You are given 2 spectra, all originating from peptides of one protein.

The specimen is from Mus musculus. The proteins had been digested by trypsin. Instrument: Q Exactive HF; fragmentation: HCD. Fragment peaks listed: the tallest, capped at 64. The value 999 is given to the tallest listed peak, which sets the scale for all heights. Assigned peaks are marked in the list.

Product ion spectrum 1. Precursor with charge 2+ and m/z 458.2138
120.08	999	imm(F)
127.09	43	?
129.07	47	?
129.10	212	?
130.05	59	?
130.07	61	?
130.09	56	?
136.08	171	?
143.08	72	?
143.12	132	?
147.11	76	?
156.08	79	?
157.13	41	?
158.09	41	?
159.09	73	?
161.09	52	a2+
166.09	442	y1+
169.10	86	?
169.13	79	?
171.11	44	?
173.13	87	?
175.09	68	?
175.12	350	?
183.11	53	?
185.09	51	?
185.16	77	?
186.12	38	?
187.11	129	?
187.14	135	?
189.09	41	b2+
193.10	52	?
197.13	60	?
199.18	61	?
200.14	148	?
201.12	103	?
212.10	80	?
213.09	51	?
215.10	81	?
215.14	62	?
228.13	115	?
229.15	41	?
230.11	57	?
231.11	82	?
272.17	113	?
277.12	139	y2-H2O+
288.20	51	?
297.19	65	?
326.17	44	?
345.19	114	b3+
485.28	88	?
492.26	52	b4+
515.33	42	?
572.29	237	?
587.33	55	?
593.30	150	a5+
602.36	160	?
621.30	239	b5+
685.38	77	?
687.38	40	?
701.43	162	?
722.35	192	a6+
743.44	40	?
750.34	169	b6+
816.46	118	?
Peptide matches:
1. STRFEEF, 95%

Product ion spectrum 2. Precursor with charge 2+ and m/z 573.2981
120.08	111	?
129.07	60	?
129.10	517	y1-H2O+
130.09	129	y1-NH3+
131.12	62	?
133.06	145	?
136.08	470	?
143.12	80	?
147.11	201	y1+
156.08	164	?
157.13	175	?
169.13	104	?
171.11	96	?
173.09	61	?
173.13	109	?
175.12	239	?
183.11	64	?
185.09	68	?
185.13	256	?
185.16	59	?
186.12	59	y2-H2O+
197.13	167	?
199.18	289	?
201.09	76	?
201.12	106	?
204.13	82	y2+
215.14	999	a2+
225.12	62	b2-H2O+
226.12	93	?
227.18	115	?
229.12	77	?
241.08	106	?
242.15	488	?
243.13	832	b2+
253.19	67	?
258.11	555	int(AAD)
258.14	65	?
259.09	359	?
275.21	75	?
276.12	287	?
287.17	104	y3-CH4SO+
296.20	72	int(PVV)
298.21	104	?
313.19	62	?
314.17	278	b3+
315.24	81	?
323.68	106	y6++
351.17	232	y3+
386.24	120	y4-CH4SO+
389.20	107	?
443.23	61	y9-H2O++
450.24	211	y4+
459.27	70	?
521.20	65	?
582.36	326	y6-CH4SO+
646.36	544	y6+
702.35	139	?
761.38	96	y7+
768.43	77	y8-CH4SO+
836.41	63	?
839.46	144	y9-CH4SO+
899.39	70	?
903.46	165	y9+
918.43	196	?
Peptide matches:
1. LEAADPVVM[Oxidation]GK, 99%

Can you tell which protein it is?
2-oxoglutarate dehydrogenase complex component E1 (Ogdh, Q60597).

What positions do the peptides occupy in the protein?
STRFEEF (261-267), LEAADPVVMGK (377-387).

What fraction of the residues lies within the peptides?
18 of 1023 amino acid residues (2%).